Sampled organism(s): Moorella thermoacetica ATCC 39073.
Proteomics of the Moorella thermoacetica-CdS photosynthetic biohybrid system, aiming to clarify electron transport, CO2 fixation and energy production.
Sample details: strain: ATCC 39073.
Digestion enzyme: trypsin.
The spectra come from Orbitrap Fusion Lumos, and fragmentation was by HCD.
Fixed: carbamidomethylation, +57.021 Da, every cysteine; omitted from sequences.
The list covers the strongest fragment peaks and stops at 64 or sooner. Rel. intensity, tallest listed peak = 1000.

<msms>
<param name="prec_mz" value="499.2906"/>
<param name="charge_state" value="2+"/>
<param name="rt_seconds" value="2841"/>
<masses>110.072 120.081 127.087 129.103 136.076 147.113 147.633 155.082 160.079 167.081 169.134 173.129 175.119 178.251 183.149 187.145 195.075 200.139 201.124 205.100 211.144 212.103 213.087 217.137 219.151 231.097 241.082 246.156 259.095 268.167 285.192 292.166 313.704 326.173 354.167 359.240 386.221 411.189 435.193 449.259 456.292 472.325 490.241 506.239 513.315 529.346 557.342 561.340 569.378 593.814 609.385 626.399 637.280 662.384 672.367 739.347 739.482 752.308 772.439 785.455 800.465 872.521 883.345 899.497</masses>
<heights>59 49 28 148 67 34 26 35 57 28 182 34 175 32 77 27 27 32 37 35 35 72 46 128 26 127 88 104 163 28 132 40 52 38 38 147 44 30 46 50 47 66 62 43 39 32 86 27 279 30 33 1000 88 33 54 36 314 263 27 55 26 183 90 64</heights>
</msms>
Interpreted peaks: 127.087 GP-CO internal, 155.082 GP internal, 175.119 y1, 183.149 PI-CO internal, 211.144 PI internal, 231.097 a2, 241.082 b2-H2O, 246.156 y2, 259.095 b2, 268.167 IGP internal, 285.192 y5(2+), 313.704 y6(2+), 354.167 b3-H2O, 359.240 y3, 411.189 b4-H2O, 472.325 y4, 569.378 y5, 626.399 y6, 739.482 y7
Best hit: EEIGPILAR
ID confidence: 90%
Monoisotopic mass: 996.5604 Da | Matched intensity: 52% | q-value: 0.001 | Stretches of unproven order: none